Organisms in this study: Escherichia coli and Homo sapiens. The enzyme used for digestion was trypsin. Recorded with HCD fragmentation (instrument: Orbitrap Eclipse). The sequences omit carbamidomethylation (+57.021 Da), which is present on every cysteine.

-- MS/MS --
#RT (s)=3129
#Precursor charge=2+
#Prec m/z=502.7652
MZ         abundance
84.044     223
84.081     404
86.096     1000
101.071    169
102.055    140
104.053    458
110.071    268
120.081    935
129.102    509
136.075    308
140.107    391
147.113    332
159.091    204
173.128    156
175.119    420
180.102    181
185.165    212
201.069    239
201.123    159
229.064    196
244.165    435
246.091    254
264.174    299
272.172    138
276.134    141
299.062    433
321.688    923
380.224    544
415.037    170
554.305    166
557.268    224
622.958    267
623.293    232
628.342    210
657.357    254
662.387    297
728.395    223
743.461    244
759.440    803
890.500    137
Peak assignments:
  147.113 y1
  662.387 y5
  759.440 y6
  380.224 y6²⁺
  246.091 b2
  129.102 y1-H2O
  229.064 b2-NH3
  84.081 imm K-NH3
  104.053 imm M
  120.081 imm F
Putative peptide: MNPPK(+56.03)FSK (confidence 0.40)
Neutral mass: 1003.516 Da